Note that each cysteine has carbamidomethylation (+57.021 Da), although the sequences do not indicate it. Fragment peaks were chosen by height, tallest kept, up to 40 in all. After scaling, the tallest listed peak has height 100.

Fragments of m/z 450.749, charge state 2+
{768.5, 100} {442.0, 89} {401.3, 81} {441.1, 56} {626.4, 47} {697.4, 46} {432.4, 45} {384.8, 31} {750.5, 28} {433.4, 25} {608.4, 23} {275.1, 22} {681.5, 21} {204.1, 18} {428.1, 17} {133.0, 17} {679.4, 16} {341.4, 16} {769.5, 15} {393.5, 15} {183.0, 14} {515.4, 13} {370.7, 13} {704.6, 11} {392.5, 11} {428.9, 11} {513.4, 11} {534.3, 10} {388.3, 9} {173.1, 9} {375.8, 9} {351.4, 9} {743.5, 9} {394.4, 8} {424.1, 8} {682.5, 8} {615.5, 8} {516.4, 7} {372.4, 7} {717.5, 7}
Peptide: ERVGAIAAN
Posterior probability: 99%
Next best: none close
Chemical formula: C37H65N13O13; Explained intensity: 53%; Bonds covered: 5 of 8; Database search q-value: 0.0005; Source protein: Large ribosomal subunit protein uL6 (rplF, P46898); Location: 140-148; Organism: Bacillus subtilis
Interpreted peaks: 133.0 y1 | 204.1 y2 | 275.1 y3 | 384.8 b8++ | 388.3 y4 | 424.1 b4-H2O | 442.0 precursor-H2O++ | 513.4 b5 | 608.4 b6-H2O | 615.5 y7 | 626.4 b6 | 679.4 b7-H2O | 697.4 b7 | 750.5 b8-H2O | 768.5 b8 | 769.5 b8 M+1

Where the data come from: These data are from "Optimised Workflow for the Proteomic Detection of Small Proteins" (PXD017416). Organism(s): Bacillus subtilis subsp. subtilis str. 168. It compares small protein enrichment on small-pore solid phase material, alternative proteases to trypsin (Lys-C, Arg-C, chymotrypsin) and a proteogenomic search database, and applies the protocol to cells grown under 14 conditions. The sample: strain: 168 trp+; material: cells (intracellular proteins); extract: Lys-C digest; method: LTQ Orbitrap Elite, CID. Peptides were generated by digestion with trypsin. The peptide ions were fragmented by CID. MS2 resolution: low (0.5 m/z tolerance).